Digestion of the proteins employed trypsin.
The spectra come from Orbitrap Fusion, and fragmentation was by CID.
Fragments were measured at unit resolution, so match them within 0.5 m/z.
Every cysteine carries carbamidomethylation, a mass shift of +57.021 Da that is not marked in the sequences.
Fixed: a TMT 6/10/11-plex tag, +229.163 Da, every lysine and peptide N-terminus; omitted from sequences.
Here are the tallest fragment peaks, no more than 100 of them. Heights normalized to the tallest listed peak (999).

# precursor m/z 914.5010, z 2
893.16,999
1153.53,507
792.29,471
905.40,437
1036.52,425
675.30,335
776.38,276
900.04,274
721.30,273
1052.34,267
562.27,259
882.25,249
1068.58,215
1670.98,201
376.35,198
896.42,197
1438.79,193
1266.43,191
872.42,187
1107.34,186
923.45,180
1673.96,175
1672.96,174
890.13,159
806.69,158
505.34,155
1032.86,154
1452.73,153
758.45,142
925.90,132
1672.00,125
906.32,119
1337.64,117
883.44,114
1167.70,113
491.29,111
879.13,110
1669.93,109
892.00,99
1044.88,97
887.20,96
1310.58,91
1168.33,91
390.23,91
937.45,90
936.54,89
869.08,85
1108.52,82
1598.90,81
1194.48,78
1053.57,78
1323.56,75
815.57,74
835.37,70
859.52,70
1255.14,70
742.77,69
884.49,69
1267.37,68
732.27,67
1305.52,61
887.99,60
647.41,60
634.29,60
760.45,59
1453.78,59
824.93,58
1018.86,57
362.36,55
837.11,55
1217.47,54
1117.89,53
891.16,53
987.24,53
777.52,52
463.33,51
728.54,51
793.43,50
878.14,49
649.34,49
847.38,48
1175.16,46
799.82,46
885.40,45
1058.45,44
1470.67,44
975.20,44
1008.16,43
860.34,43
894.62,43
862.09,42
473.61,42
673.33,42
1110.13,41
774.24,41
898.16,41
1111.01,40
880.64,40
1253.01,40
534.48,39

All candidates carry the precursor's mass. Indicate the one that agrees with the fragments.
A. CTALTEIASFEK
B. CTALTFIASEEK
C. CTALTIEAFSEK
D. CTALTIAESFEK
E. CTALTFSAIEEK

Candidate B. Matched b and y fragment ions: 18 for A, 22 for B, 16 for C, 15 for D and 18 for E.

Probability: 0.99
Peak labels: {"376.35": "y1", "505.34": "y2", "634.29": "y3", "721.30": "y4", "792.29": "y5", "1153.53": "y8", "1337.64": "y10", "1438.79": "y11", "390.23": "b1", "491.29": "b2", "562.27": "b3", "675.30": "b4", "776.38": "b5", "923.45": "b6", "1036.52": "b7", "1194.48": "b9", "1323.56": "b10", "1452.73": "b11", "758.45": "b5-H2O", "1305.52": "b10-H2O", "647.41": "a4", "777.52": "b5+i", "793.43": "y5+i", "1453.78": "b11+i"}